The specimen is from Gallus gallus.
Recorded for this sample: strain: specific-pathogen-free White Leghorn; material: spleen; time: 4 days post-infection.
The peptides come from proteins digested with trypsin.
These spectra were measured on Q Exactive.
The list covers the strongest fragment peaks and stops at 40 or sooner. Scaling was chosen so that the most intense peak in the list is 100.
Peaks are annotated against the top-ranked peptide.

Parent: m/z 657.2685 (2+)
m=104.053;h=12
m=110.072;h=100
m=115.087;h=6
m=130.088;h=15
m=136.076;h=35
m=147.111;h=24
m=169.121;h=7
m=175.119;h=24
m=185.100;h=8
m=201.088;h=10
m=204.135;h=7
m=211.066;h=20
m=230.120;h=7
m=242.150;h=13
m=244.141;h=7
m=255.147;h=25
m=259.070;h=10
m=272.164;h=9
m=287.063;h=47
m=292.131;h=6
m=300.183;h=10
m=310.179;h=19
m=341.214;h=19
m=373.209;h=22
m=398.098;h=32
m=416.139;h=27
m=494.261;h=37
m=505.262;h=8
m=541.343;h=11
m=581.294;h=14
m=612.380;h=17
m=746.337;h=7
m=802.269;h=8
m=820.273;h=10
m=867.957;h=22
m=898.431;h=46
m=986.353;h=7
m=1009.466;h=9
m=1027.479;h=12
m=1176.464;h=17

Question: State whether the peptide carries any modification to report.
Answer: Yes. Reportable: methylthio (MMTS) blocking on C2.

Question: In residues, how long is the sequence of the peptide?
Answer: It has 11 residues.

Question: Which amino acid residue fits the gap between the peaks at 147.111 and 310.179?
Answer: Difference 163.068, in line with tyrosine (Y) (residue mass 163.063).

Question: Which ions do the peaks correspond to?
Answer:
y1 +K	147.111
y2 +Y	310.179
y4 +PS	494.261
y5 +S	581.294
y8 +PGY	898.431
y9 +E	1027.479
y10 +C(mmts)	1176.464
b2 +HC(mmts)	287.063
b7	820.273
y1-NH3	130.088
y9-H2O	1009.466
b3-H2O	398.098
b7-H2O	802.269
b9-H2O	986.353
a2	259.070
Imm-H	110.072
Imm-Y	136.076

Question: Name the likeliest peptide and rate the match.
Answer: HC(mmts)EPGYSPSYK [high]

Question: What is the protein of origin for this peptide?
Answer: Cathepsin B (CTSB, P43233), residues 211 to 221; number of other genes with the same peptide: 1.

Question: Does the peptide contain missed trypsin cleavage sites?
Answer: None were missed.

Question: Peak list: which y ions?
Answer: y1, y2, y4, y5, y8, y9 and y10.

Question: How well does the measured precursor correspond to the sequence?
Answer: Taking 657.2681 as the calculated m/z, the error equals +0.6 ppm.